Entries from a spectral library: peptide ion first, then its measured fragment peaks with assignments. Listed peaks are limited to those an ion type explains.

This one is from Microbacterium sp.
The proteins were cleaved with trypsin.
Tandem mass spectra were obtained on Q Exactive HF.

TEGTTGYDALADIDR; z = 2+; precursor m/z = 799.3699
175.1206, 71.8 "y_1"
203.1031, 50.0 "a_2"
231.0972, 29.9 "b_2"
403.2336, 29.4 "y_3"
589.2993, 37.1 "y_5"
773.4211, 25.8 "y_7"
888.4338, 34.9 "y_8"
1108.5302, 100.0 "y_10"
1209.5774, 82.7 "y_11"
1367.6512, 31.7 "y_13"
Match probability: 99%

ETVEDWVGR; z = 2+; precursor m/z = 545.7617
84.0451, 17.6 "imm(E-H2O)"
102.0553, 33.9 "a_1"
159.0910, 21.5 "imm(W)"
173.1287, 24.3 "internal TV-CO"
175.1188, 30.4 "y_1"
201.1237, 22.8 "internal TV"
203.1026, 28.2 "a_2"
213.0870, 52.4 "b_2-H2O"
229.1187, 16.5 "internal VE"
231.0970, 26.9 "b_2"
232.1404, 90.9 "y_2"
245.0783, 5.3 "internal ED"
312.1548, 26.5 "b_3-H2O"
331.2084, 44.8 "y_3"
344.1466, 13.1 "internal VED"
517.2880, 77.0 "y_4"
632.3145, 100.0 "y_5"
743.3463, 24.6 "y_6-H2O"
761.3568, 96.9 "y_6"
860.4311, 55.7 "y_7"
Match probability: 99%